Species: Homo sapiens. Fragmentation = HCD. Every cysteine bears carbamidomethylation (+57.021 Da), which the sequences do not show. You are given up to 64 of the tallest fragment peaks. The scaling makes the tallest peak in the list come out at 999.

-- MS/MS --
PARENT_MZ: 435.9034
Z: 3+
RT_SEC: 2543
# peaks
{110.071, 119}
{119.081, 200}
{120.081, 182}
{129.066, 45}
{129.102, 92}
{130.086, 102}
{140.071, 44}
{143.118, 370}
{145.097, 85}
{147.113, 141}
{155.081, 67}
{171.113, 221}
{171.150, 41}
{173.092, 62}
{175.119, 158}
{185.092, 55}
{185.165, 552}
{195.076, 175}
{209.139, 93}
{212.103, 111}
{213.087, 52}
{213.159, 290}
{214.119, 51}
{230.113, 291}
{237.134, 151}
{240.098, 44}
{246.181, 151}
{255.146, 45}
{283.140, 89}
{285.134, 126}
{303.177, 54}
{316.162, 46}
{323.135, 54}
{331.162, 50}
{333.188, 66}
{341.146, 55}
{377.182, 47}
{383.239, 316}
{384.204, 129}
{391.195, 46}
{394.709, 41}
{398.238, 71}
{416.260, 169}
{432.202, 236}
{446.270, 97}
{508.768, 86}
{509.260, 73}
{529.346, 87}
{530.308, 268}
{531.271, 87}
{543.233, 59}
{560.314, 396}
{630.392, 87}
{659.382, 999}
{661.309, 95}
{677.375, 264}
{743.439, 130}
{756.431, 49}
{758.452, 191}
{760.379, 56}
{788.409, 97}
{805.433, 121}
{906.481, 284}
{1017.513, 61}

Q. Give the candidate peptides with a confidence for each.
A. VATQTQFFHVK
Confidence: 99%

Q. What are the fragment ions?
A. {"immonium H": 110.071, "immonium F": 120.081, "y1-H2O+": 129.102, "y1-NH3+": 130.086, "a2+": 143.118, "y1+": 147.113, "b2+": 171.113, "y2+": 246.181, "TQT internal": 331.162, "TQF internal": 377.182, "y3+": 383.239, "FHV internal": 384.204, "y6-NH3++": 394.709, "FFH internal": 432.202, "y8-H2O++": 508.768, "y8-NH3++": 509.260, "y4+": 530.308, "FFHV internal": 531.271, "y5+": 677.375, "y6-NH3+": 788.409, "y6+": 805.433, "y7+": 906.481, "y8-NH3+": 1017.513}

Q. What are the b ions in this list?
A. b2.